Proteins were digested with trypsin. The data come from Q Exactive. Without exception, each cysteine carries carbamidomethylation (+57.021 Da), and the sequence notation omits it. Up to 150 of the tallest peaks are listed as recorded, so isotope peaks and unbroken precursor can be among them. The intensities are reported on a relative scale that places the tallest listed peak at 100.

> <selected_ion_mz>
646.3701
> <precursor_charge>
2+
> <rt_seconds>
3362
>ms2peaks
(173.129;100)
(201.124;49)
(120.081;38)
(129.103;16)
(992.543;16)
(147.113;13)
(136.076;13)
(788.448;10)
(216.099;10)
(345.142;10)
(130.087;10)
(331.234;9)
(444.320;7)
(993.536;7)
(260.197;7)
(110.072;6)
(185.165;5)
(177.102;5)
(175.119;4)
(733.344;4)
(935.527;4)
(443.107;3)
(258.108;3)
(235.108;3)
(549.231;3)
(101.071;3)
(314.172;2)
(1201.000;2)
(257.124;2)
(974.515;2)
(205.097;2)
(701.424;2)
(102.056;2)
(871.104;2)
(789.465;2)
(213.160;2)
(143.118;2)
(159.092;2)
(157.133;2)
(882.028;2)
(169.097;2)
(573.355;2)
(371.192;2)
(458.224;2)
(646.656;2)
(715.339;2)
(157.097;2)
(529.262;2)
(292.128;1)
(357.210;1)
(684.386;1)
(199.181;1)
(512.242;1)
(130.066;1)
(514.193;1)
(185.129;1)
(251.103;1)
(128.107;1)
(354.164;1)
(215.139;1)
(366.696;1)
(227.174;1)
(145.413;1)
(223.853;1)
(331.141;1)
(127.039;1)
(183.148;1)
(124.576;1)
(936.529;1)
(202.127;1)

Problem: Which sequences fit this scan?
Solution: SLVGFSQEIAIK
ID confidence: 0.99
Also possible: none in contention

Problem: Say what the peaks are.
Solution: 101.071 imm(Q); 102.056 imm(E); 120.081 imm(F); 129.103 y1-H2O+; 130.087 y1-NH3+; 147.113 y1+; 157.097 int VG; 157.133 int IA-CO; 173.129 a2+; 177.102 int GF-CO; 185.129 int IA; 185.165 int LV-CO; 201.124 b2+; 202.127 b2+ isotope; 205.097 int GF; 213.160 int LV; 216.099 int SQ; 235.108 int FS; 258.108 int QE; 260.197 y2+; 292.128 int GFS; 314.172 int EIA; 331.234 y3+; 345.142 int SQE; 357.210 b4+; 371.192 int QEI; 444.320 y4+; 458.224 int SQEI; 573.355 y5+; 684.386 y6-NH3+; 701.424 y6+; 788.448 y7+; 935.527 y8+; 936.529 y8+ isotope; 974.515 y9-H2O+; 992.543 y9+

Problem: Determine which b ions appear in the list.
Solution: b2 and b4.

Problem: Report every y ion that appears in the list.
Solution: y1, y2, y3, y4, y5, y6, y7, y8 and y9.